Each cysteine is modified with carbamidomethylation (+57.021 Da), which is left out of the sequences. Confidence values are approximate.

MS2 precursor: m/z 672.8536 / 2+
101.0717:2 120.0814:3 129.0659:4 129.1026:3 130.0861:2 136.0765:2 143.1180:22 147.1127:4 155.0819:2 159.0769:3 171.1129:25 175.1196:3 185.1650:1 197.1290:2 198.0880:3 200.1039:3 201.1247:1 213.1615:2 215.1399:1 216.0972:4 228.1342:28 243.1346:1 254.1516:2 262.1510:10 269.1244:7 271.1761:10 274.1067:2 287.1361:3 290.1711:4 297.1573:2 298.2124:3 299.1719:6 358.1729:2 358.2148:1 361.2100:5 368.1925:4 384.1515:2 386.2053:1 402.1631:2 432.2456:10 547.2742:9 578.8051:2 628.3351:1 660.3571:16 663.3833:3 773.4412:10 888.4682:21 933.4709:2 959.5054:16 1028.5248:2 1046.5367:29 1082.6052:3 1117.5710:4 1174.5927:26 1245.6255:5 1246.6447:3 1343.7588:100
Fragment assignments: 147.1127 y1 +K; 290.1711 y2 +E(+14.02); 361.2100 y3 +A; 432.2456 y4 +A; 547.2742 y5 +D; 660.3571 y6 +L; 773.4412 y7 +I; 888.4682 y8 +D; 959.5054 y9 +A; 1046.5367 y10 +S; 1117.5710 y11 +A; 1174.5927 y12 +G; 1245.6255 y13 +A; 171.1129 b2 +VA; 228.1342 b3 +G; 299.1719 b4 +A; 386.2053 b5 +S; 129.1026 y1-H2O; 130.0861 y1-NH3; 1028.5248 y10-H2O; 368.1925 b5-H2O; 143.1180 a2; 271.1761 a4; 101.0717 internal AG-CO; 129.0659 internal AG; 159.0769 internal AS; 198.0880 internal GAS-H2O; 200.1039 internal AGA; 216.0972 internal GAS; 287.1361 internal AGAS
Interpretation: VAGASADILDAAE(+14.02)K
How sure: 90%
PTMs: methylation on E13; Molecular formula: C57H97N15O22; Calculated monoisotopic mass: 1343.6933 Da; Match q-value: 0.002; Precursor neutral mass: 1343.693 Da

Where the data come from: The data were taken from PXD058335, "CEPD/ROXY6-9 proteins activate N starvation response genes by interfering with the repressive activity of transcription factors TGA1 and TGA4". Material from Arabidopsis thaliana was analysed. Recorded for this sample: strain: Col-0; material: root; treatment: biotin 150 µM, 1 h; extract: streptavidin pull-down of biotinylated proteins. Digest: trypsin. The measurements were made on Q Exactive HF. Multiply charged fragments may be listed at their singly charged m/z, since the data were charge-deconvoluted.